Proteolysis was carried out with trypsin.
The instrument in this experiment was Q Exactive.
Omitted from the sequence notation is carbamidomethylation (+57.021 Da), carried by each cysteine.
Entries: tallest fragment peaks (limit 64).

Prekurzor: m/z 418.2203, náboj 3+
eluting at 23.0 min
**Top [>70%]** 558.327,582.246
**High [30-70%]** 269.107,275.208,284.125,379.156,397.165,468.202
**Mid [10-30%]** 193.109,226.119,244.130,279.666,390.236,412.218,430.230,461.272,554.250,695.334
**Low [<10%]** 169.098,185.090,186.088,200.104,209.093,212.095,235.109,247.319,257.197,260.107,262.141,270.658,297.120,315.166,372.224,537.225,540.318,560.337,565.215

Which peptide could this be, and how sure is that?
HMQANLPADKK
Chance of being right: 99%

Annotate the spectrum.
{"y(2)": 275.208, "y(3)": 390.236, "y(4)": 461.272, "y(5)": 558.327, "y(5)(2+)": 279.666, "b(2)": 269.107, "b(3)": 397.165, "b(4)": 468.202, "b(5)": 582.246, "b(6)": 695.334, "y(2)-H2O": 257.197, "y(3)-H2O": 372.224, "y(5)-H2O": 540.318, "y(5)-H2O(2+)": 270.658, "b(3)-H2O": 379.156, "b(5)-NH3": 565.215, "a(5)": 554.250, "precursor-H2O(3+)": 412.218, "internal-PA": 169.098, "internal-AN": 186.088, "internal-QA": 200.104, "internal-DK": 244.130, "internal-MQ": 260.107, "internal-PAD": 284.125, "internal-ADK": 315.166}

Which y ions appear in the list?
y2, y3, y4 and y5.

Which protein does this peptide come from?
H15 domain-containing protein (THAPSDRAFT_9992, B8CCV4, Thalassiosira pseudonana), residues 70 to 80 (other genes whose proteins hold it: 1).